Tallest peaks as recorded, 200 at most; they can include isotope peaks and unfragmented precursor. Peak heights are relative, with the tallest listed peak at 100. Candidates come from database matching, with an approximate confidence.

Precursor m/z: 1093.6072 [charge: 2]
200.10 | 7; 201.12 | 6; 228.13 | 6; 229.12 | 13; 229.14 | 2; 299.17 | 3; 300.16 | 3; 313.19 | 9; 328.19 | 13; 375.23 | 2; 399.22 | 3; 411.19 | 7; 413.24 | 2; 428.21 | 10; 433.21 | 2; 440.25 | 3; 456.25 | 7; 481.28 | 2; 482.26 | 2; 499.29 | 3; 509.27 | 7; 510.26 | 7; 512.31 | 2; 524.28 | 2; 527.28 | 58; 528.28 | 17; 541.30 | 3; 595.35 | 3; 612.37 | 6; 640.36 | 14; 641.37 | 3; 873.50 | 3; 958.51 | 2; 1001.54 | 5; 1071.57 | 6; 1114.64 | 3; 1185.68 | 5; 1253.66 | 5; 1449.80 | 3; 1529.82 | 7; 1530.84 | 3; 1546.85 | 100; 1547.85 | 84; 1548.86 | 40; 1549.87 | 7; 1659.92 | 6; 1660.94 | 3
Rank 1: DLVQAIPYTAIQNGLLTVEK
Confidence in the match: secure
PTMs: none
Elemental formula: C99H164N24O31
Monoisotopic mass: 2185.1994 Da
Precursor mass error: +0.2 ppm
Bonds covered: 10 of 19
Protein match: Aconitate hydratase B (acnB, B8C3V9)
Neutral mass: 2185.200 Da
Order not fixed by the main ion series: D1-L2, Y8-T9, I11-Q12, N13-T17, V18-K20
Peak identities: 200.10 (int(QA)); 201.12 (a2); 228.13 (int(VQ)); 229.12 (b2); 229.14 (int(VQ) isotope); 299.17 (int(VQA)); 313.19 (int(QAI)); 328.19 (b3); 375.23 (y3); 433.21 (int(PYTA)); 456.25 (b4); 499.29 (a5); 509.27 (b5-H2O); 510.26 (b5-NH3); 527.28 (b5); 528.28 (b5 isotope); 612.37 (a6); 640.36 (b6); 641.37 (b6 isotope); 873.50 (y8); 1001.54 (b9); 1114.64 (y10); 1185.68 (y11); 1449.80 (y13); 1529.82 (y14-NH3); 1546.85 (y14); 1547.85 (y14 isotope); 1548.86 (y14 2nd isotope); 1549.87 (y14 3rd isotope); 1659.92 (y15)

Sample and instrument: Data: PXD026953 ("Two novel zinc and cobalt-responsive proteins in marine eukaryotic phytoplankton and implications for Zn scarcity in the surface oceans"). The sample: organism: Thalassiosira pseudonana; strain: CCMP1335; material: whole cells; treatment: zinc added (no cobalt); time: log phase; medium: EDTA-buffered trace metal seawater medium. Protein digestion was performed with trypsin. For these measurements the instrument was Q Exactive.